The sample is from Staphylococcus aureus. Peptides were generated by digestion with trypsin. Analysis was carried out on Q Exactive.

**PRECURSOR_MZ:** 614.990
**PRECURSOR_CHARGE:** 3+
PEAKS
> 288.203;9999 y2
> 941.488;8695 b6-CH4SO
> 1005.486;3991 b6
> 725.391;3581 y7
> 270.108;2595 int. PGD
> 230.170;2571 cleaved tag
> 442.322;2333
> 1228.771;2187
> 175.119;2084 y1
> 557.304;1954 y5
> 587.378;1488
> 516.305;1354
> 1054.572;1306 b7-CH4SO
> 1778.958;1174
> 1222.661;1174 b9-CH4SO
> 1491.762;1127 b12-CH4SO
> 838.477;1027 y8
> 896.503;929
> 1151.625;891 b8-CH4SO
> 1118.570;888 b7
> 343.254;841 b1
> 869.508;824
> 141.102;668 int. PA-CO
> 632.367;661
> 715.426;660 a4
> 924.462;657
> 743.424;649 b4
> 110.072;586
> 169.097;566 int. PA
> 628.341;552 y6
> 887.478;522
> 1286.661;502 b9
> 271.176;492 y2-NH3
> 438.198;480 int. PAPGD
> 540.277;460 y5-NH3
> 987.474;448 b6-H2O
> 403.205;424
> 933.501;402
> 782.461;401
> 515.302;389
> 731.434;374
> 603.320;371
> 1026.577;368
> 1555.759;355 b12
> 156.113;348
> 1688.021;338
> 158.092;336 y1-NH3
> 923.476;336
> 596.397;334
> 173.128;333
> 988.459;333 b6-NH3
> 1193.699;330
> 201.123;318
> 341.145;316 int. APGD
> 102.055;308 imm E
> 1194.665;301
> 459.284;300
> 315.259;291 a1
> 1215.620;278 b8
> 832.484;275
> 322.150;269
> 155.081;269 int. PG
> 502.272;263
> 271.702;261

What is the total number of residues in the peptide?
Residue count: 14.

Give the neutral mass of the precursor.
Mass (neutral) 1841.948 Da, computed as (m/z − 1.00728) × 3.

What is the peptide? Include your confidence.
(+229.16)-IRDEM(+15.99)DIPAPGDIR (99%)

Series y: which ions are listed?
y1, y2, y5, y6, y7 and y8.

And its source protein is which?
Gluconeogenesis factor (G0X15_04450, A0A6G4J8E5), residues 45 to 58 (other genes whose proteins hold it: 6).